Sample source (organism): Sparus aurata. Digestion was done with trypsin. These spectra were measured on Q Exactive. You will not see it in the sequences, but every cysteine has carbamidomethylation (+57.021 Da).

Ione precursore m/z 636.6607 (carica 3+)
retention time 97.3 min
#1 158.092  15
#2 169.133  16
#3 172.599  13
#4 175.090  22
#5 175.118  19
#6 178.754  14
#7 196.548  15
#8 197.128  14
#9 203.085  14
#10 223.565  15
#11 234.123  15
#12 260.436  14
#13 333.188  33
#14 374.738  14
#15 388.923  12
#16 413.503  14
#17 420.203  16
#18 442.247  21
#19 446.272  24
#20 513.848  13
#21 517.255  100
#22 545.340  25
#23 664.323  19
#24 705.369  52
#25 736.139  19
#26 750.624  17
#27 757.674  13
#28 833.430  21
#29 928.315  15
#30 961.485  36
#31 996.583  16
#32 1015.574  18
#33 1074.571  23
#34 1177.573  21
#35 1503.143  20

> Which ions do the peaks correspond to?
175.118 = y1 +R | 333.188 = y3 +AS | 446.272 = y4 +I | 545.340 = y5 +V | 705.369 = y6 +C | 833.430 = y7 +Q | 961.485 = y9 +GA | 1074.571 = y10 +L | 203.085 = b2 +AM | 158.092 = y1-NH3 | 175.090 = a2

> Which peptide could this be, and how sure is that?
AMTTTLSQLGAQCVIASR
ID confidence: very strong

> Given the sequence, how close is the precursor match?
That is an error of -0.1 ppm, since the calculated m/z is 636.6608.

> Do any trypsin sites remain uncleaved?
None were missed.

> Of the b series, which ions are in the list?
b2.

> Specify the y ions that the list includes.
y1, y3, y4, y5, y6, y7, y9 and y10.